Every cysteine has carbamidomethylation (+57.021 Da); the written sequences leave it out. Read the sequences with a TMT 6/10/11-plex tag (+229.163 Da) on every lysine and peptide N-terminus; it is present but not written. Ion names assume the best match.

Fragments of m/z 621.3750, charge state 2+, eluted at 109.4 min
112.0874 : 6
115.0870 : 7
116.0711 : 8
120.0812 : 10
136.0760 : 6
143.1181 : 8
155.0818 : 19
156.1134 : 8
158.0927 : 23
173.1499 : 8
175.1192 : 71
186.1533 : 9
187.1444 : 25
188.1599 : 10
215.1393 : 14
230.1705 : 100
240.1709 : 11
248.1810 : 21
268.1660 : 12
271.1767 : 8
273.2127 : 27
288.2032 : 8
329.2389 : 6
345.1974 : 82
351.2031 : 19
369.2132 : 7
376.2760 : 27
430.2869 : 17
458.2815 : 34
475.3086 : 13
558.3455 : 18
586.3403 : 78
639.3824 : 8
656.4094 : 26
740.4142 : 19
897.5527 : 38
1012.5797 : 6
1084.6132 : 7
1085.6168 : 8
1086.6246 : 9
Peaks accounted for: y1 175.12 | y2 288.20 | y6 656.41 | y8 897.55 | b1 345.20 | b2 458.28 | b3 586.34 | b5 740.41 | y1-NH3 158.09 | y2-NH3 271.18 | y6-NH3 639.38 | a2 430.29 | a3 558.35 | int(PG) 155.08 | int(IT-CO) 187.14 | int(IT) 215.14 | int(PGI) 268.17 | int(PGIT) 369.21 | imm. R-NH3 112.09 | whole tag 230.17
Call: DLQPGITLR - 99%
PTMs: only the fixed ones; Monoisotopic mass: 1240.7342 Da; Cleavages seen: 6 of 8; Precursor neutral mass: 1240.735 Da

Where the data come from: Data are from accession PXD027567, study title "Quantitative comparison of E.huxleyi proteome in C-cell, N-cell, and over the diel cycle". The sample was prepared from Emiliania huxleyi. Digestion: trypsin. Run on Q Exactive HF, fragmented with HCD.